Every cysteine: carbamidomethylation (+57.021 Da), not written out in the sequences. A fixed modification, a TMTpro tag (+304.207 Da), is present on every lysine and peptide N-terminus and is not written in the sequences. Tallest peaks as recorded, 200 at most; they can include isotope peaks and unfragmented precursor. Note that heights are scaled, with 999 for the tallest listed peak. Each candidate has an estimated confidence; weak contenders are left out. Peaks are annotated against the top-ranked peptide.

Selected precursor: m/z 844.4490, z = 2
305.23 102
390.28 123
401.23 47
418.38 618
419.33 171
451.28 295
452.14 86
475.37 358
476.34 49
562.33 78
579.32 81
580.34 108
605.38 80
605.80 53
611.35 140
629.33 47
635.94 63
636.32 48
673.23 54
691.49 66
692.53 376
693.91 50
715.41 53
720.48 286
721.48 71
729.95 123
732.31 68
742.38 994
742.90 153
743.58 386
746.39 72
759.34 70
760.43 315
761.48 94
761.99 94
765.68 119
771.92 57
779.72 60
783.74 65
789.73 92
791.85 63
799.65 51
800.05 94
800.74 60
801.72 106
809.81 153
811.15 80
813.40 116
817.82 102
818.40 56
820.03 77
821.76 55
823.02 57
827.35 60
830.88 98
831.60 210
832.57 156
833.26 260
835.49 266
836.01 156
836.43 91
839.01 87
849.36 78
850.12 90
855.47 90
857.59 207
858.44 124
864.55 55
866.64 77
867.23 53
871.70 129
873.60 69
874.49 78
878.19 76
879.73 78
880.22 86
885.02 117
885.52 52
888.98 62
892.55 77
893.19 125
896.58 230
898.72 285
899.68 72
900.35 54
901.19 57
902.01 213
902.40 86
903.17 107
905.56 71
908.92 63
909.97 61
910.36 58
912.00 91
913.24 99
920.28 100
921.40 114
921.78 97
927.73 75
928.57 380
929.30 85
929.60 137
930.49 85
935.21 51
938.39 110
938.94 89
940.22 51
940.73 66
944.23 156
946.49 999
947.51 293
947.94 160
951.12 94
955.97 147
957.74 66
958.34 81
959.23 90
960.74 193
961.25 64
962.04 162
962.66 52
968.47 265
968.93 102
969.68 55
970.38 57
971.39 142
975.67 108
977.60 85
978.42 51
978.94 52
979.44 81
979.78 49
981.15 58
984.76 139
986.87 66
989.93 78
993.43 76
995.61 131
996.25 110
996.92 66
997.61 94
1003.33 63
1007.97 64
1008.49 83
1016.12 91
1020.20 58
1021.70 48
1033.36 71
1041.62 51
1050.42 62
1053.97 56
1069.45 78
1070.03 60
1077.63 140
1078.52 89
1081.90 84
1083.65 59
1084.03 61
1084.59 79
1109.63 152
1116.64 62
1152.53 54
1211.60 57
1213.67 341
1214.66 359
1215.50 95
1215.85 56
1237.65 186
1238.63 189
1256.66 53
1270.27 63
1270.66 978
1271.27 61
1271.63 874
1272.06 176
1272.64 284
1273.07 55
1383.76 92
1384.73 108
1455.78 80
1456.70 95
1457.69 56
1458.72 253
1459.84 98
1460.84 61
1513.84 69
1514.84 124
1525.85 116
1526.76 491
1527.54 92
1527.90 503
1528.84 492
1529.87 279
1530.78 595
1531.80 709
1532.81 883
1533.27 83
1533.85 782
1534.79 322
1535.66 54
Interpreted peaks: a1 = 390.28, b1 = 418.38, b1 M+1 = 419.33, y1 = 451.28, y1 M+1 = 452.14, b2 = 475.37, b2 M+1 = 476.34, y2 or b4-H2O = 611.35, b4 = 629.33, y3 = 742.38, b5 = 760.43, b5 M+1 = 761.48, b6-H2O = 813.40, b6 = 831.60, precursor-H2O^2+ = 835.49, y4 = 857.59, y4 M+1 = 858.44, y5 = 928.57, b7 = 946.49, b7 M+1 = 947.51, y6-H2O = 1041.62, b8 = 1077.63, b8 M+1 = 1078.52, y7 = 1116.64, y8 = 1213.67, b9 = 1237.65, y9 = 1270.66
ID: LGPGMADMCK
Conf.: confident, 99%
Chemical formula: C59[13C]14H124N14[15N]4O20S3 | Intensity explained: 26% | Bond coverage: 9 of 9 | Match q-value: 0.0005 | Neutral mass: 1686.883 Da | Residues whose order the peaks leave open: none

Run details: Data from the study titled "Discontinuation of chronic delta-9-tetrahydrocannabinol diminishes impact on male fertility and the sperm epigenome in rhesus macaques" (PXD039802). The biological material was derived from Macaca mulatta. The sample: run type: fraction series; material: seminal fluid; mixed conditions: pre-THC, moderate THC, heavy THC and post-discontinuation samples plus pooled reference. The protease used was trypsin. For these measurements the instrument was Orbitrap Fusion. Fragment tolerance: 0.5 m/z.